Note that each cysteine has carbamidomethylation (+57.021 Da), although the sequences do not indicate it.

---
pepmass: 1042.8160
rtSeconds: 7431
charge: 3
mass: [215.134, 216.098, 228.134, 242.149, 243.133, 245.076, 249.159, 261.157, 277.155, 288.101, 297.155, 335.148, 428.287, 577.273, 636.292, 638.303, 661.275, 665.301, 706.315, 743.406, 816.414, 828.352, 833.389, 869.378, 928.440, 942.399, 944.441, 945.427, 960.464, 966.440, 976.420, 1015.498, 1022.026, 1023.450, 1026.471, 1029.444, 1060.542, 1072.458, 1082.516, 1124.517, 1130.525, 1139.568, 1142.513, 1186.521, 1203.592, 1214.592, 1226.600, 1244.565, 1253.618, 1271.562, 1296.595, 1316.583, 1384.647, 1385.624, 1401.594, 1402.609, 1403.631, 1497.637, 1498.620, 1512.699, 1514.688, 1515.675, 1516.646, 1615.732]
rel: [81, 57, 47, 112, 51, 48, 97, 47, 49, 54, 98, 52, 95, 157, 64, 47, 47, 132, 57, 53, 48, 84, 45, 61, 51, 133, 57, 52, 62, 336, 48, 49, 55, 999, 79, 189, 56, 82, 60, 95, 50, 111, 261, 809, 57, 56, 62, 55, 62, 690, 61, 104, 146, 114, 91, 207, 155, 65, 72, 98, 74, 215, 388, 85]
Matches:
- AQQEAHYNSLELQVNSQYGPYEELCR, firm, 99%
PTMs: only the fixed ones
Explained intensity: 63%
Bond coverage: 17 of 25
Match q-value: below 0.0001
Organism: Schistosoma mansoni
What each peak is: 335.15 [y2]; 577.27 [y4]; 706.32 [y5]; 869.38 [y6]; 966.44 [y7]; 1023.45 [y8]; 1186.52 [y9]; 1401.59 [y11]; 1515.68 [y12]; 928.44 [y15²⁺]; 665.30 [b6]; 828.35 [b7]; 942.40 [b8]; 1029.44 [b9]; 1142.51 [b10]; 1271.56 [b11]; 636.29 [b11²⁺]; 1384.65 [b12]; 1512.70 [b13]; 1497.64 [y12-H2O]; 1498.62 [y12-NH3]; 1124.52 [b10-H2O]; 216.10 [internal SQ]; 228.13 [internal QV]; 242.15 [internal LQ]; 243.13 [internal LE]

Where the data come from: The biological material was derived from Schistosoma mansoni. Sample details: material: male posterior third (back end); time: adult, 45 days after mouse infection; sex: male. The peptides come from proteins digested with trypsin.